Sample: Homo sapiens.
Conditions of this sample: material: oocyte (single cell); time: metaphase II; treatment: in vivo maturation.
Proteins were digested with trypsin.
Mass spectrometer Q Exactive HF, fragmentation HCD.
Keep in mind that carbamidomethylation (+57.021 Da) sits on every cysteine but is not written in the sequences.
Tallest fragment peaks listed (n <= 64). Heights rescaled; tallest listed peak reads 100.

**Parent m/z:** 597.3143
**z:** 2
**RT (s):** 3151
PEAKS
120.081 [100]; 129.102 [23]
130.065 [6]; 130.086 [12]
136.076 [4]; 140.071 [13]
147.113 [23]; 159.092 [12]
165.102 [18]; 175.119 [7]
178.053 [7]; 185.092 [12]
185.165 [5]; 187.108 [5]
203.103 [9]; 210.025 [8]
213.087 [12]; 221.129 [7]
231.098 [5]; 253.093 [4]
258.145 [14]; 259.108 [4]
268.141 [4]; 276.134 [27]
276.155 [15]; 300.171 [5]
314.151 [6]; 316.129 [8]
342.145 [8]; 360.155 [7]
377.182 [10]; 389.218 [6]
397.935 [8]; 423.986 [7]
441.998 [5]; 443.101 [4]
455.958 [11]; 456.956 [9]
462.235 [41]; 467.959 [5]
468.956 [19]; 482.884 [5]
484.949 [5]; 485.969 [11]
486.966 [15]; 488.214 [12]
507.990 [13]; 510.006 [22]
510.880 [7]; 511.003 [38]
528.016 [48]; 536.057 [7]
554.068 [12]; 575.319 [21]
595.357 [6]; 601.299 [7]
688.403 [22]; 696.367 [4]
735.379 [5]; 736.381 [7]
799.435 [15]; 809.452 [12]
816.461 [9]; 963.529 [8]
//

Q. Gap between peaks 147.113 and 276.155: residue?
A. The two peaks differ by 129.042; this matches glutamate (E), residue mass 129.043.

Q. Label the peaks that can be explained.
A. 147.113 [y1 +K] | 276.155 [y2 +E] | 462.235 [y3 +W] | 575.319 [y4 +I] | 688.403 [y5 +L] | 816.461 [y6 +Q] | 963.529 [y7 +F] | 231.098 [b2 +ET] | 129.102 [y1-H2O] | 130.086 [y1-NH3] | 258.145 [y2-H2O] | 799.435 [y6-NH3] | 213.087 [b2-H2O] | 360.155 [b3-H2O] | 488.214 [b4-H2O] | 601.299 [b5-H2O] | 203.103 [a2] | 276.134 [int. FQ] | 300.171 [int. IW] | 316.129 [int. WE] | 377.182 [int. TFQ] | 389.218 [int. FQL] | 120.081 [immonium F] | 159.092 [immonium W]

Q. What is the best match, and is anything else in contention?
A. ETFQLIWEK
How sure: 0.99

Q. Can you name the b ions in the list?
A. b2.